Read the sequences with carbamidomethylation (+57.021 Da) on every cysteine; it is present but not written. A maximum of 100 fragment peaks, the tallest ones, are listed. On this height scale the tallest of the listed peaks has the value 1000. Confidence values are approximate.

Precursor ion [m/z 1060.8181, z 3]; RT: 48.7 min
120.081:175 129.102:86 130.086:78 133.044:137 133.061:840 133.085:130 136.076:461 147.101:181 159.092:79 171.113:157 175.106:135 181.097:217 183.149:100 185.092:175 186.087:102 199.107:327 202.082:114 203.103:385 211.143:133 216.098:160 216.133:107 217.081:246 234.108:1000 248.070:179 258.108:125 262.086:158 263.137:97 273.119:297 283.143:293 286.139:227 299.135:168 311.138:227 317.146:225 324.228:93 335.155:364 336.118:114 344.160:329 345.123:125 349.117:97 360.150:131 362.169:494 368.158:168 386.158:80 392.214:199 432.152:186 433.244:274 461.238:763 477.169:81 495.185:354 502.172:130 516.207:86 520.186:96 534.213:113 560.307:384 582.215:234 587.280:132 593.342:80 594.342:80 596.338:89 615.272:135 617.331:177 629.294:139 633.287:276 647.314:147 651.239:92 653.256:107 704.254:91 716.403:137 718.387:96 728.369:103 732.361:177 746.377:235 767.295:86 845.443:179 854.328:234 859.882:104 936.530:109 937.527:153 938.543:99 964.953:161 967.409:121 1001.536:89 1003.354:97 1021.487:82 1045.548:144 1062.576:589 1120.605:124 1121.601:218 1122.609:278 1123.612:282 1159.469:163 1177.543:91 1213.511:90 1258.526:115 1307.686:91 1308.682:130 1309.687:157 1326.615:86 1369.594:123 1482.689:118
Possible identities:
#1 GDIPTYVVGVNADAYSHDEPIISNASCTTN - 99%
Chemical formula: C135H206N36O51S
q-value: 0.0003
Measured neutral mass: 3179.432 Da
Cleavage: one end was not made by the enzyme
Order not shown by the fragments: G1-I3, P4-V7, G9-V10, N11-E19, P20-I21
Assignments: 133.044 (imm C(cam)); 133.061 (y1); 136.076 (imm Y); 216.098 (y2-18); 217.081 (y2-17); 234.108 (y2); 258.108 (int(ADA)); 273.119 (int(SNA)); 286.139 (b3); 317.146 (y3-18); 324.228 (int(PII)); 335.155 (y3); 344.160 (int(PTY-18)); 349.117 (int(SCT)); 360.150 (int(SNAS)); 362.169 (int(PTY)); 461.238 (int(PTYV)); 477.169 (y4-18); 495.185 (y4); 560.307 (int(PTYVV)); 582.215 (y5); 596.338 (int(PIISNA)); 617.331 (int(PTYVVG)); 629.294 (b6-18); 653.256 (y6); 728.369 (b7-18); 746.377 (b7); 767.295 (y7); 845.443 (b8); 854.328 (y8); 967.409 (y9); 1001.536 (b10); 1177.543 (y11)

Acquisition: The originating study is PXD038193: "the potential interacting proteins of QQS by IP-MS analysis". Source organism: Arabidopsis thaliana. Conditions of this sample: material: anthers; time: flower stage 12-15; genotype: wild type; extract: anti-FLAG immunoprecipitation. The proteins had been digested by trypsin. The spectra come from LTQ, and fragmentation was by HCD.